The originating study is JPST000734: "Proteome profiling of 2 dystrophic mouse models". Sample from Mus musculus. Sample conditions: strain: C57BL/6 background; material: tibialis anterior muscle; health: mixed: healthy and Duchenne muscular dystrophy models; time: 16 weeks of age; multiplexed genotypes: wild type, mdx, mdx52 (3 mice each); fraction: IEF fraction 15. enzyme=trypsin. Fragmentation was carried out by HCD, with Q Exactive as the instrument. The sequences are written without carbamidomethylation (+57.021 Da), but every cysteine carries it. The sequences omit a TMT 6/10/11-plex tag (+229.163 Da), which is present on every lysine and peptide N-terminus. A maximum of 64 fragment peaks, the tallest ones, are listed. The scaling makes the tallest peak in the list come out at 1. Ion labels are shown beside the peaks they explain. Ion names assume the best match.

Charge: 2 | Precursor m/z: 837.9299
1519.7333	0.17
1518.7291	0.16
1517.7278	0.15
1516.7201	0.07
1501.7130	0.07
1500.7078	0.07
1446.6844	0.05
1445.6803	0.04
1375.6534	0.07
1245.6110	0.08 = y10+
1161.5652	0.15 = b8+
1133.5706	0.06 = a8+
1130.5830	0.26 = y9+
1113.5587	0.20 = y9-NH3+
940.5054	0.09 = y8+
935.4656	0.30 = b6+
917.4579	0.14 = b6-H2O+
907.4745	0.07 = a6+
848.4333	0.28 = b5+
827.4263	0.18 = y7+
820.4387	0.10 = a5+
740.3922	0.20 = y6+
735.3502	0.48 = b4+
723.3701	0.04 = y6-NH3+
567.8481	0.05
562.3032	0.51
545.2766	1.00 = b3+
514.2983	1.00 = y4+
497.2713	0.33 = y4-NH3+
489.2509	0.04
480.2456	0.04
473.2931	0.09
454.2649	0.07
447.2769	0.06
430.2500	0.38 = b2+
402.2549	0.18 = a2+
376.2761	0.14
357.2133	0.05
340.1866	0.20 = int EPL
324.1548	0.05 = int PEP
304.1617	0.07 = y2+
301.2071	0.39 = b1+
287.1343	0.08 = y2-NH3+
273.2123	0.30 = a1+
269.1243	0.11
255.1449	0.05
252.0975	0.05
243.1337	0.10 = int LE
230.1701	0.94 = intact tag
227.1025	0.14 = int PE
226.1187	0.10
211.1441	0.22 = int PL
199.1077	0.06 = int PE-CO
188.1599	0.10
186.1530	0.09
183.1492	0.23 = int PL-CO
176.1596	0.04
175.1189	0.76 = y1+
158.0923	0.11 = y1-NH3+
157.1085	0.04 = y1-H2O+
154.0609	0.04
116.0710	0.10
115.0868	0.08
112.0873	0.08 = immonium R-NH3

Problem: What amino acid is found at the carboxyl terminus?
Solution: It is arginine (R).

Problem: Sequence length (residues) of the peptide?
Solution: Its length is 12 residues.

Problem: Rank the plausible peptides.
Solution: AEDW(kyn)LSPEPLER (prob. 0.90)

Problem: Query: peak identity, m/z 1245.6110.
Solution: The ion at m/z 1245.6110 is y10+, corresponding to the last 10 residues (DWLSPEPLER), charge 1+.

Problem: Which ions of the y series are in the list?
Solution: y1, y2, y4, y6, y7, y8, y9 and y10.

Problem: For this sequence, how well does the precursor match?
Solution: The mass error is -0.7 ppm, as the calculated m/z is 837.9305.